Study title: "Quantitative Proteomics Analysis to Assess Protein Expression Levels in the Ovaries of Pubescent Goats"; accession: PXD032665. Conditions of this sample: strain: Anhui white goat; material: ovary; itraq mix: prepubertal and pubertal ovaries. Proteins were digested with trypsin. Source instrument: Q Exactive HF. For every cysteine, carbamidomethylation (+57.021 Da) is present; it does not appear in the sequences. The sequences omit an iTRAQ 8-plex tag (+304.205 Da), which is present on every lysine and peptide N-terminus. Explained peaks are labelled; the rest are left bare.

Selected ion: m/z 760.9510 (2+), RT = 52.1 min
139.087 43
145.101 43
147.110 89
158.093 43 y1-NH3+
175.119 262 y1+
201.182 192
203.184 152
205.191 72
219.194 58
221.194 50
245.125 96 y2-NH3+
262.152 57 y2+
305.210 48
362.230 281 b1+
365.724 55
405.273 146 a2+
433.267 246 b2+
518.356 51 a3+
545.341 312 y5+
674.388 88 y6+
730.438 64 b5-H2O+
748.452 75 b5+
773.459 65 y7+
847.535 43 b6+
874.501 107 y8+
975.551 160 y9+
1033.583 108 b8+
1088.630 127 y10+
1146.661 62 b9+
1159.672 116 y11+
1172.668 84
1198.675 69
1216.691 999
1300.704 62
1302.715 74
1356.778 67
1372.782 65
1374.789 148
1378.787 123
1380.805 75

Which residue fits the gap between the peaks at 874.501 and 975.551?
A residue mass of 101.048, that of threonine (T), matches the observed gap of 101.050.

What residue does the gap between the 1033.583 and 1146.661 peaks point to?
The spacing of 113.078 matches leucine or isoleucine (L/I), whose residue mass is 113.084.

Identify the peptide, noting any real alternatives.
GALTTVEGLISR
Estimated confidence: very high, 99%

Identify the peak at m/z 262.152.
The signal at m/z 262.152 corresponds to y2+, namely the last 2 residues (SR), charge 1+.

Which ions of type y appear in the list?
y1, y2, y5, y6, y7, y8, y9, y10 and y11.